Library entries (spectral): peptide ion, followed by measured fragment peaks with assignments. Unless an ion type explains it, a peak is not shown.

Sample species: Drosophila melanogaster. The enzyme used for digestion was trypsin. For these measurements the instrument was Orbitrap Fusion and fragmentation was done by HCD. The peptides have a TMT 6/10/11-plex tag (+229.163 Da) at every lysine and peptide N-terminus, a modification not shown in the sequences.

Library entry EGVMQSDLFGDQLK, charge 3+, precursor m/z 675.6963
120.081 283 F immonium
173.056 24 int(GD)
198.087 21 int(QS-H2O)
203.066 16 int(SD)
205.097 27 int(FG)
216.098 12 int(QS)
230.170 192 whole tag
233.165 26 int(LF-CO)
260.106 57 int(MQ)
261.160 12 int(LF)
301.114 31 int(GDQ)
313.114 44 int(QSD-H2O)
316.150 14 int(SDL)
320.124 45 int(FGD)
331.125 37 int(QSD)
331.218 13 a1
359.213 59 b1
359.249 13 y1-NH3
376.276 682 y1
416.234 84 b2
448.183 19 int(FGDQ)
462.165 20 int(MQSD)
487.308 113 a3
489.360 394 y2
515.303 639 b3
599.410 21 y3-H2O
600.392 173 y3-NH3
617.419 220 y3
618.349 38 a4
646.344 473 b4
715.418 14 y4-NH3
732.446 123 y4
746.408 33 a5
771.457 28 y5-H2O
772.438 27 y5-NH3
774.403 178 b5
789.468 454 y5
833.440 14 a6
843.425 13 b6-H2O
861.435 51 b6
918.526 15 y6-H2O
936.536 170 y6
958.452 37 b7-H2O
959.435 39 b7-NH3
976.462 999 b7
1049.621 18 y7
1061.551 40 a8
1089.546 193 b8
1236.613 20 b9
1408.663 15 b11
Confidence: 0.99

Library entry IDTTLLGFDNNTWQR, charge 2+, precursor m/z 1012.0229
120.081 54 F immonium
158.092 42 y1-NH3
159.091 138 W immonium
175.119 292 y1
229.093 42 int(NN)
230.169 999 whole tag
286.150 98 y2-NH3
303.176 64 y2
315.144 26 int(WQ)
315.258 280 a1
343.253 251 b1
431.212 27 int(DTTL)
433.207 36 int(LGFD)
445.166 15 int(DNNT)
458.280 751 b2
472.228 72 y3-NH3
489.255 79 y3
531.332 78 a3
541.316 32 b3-H2O
559.327 177 b3
590.302 69 y4
632.380 101 a4
642.364 122 b4-H2O
660.375 426 b4
687.319 52 y5-NH3
704.345 59 y5
745.464 128 a5
755.448 97 b5-H2O
773.458 480 b5
800.376 25 y6-H2O
801.362 106 y6-NH3
818.388 827 y6
858.546 37 a6
886.542 282 b6
915.405 14 y7-H2O
916.389 43 y7-NH3
933.416 86 y7
943.564 199 b7
1003.017 76 precursor-H2O^2
1003.515 105 precursor-NH3^2
1062.633 46 a8
1080.480 62 y8
1090.632 63 b8
1120.477 32 y9-NH3
1137.503 322 y9
1205.657 161 b9
1233.567 14 y10-NH3
1250.587 217 y10
1319.700 37 b10
1363.672 92 y11
1433.744 47 b11
1464.716 99 y12
1516.778 14 b12-H2O
1547.755 24 y13-H2O
1548.741 36 y13-NH3
1565.765 282 y13
1662.781 13 y14-H2O
1663.771 35 y14-NH3
1680.791 156 y14
Confidence: 0.99